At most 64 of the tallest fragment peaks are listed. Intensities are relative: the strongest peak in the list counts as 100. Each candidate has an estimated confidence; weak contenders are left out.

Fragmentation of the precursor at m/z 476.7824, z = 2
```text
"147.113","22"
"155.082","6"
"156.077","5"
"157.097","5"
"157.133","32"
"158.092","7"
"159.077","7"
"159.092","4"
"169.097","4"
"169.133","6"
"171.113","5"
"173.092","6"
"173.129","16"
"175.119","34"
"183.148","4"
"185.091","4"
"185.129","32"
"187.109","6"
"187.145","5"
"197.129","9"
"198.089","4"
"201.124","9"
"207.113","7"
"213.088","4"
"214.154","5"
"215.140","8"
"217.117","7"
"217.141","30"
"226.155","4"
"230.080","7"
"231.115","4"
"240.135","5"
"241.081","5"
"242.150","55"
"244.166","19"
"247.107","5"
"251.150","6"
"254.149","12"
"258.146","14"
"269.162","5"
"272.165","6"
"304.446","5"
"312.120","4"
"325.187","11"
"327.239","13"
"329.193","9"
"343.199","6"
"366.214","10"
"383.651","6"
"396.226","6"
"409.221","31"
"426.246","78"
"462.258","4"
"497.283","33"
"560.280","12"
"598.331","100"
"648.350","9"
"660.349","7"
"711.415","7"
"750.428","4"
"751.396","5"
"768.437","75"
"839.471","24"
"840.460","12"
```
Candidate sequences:
- IAGLTAPPGR (confidence 99%)
Mods: none; Calculated mass: 951.5502 Da; Matched intensity: 63%; Backbone bonds with an ion: 8 of 9; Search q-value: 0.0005; From protein: Succinate--CoA ligase [ADP/GDP-forming] subunit alpha, mitochondrial (SUCLG1, P53597); Species: Homo sapiens; Precursor neutral mass: 951.550 Da; Cleavage: one end was not made by the enzyme; Residues the ladder does not order: P8-G9
Interpreted peaks: y1+ at 175.119, y3+ at 329.193, y4+ at 426.246, y5+ at 497.283, y6+ at 598.331, y7+ at 711.415, y8+ at 768.437, y9+ at 839.471, b2+ at 185.129, b3+ at 242.150, y1-NH3+ at 158.092, y4-NH3+ at 409.221, y8-H2O+ at 750.428, a2+ at 157.133, a3+ at 214.154, int PG at 155.082, int AP at 169.097, int GL at 171.113, int TA at 173.092, int LT-CO at 187.145, int LT-H2O at 197.129, int LT at 215.140, int AGLT at 343.199

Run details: Sample species: Homo sapiens. The study tests a T2A self-cleaving peptide and a non-cleavable mutant as matched controls for TurboID proximity labeling, so that the protein of interest is present in both experimental and control setups. It is applied to find interactors of the glucocorticoid receptor and the SARS-CoV-2 nucleocapsid and NSP7 proteins in doxycycline-inducible human cells. Sample details: material: cells; extract: streptavidin pull-down of biotinylated proteins. Proteolysis was carried out with trypsin. Instrument used: Q Exactive HF. The peak lists were processed by MaxQuant, which moves fragments of known charge to their 1+ m/z.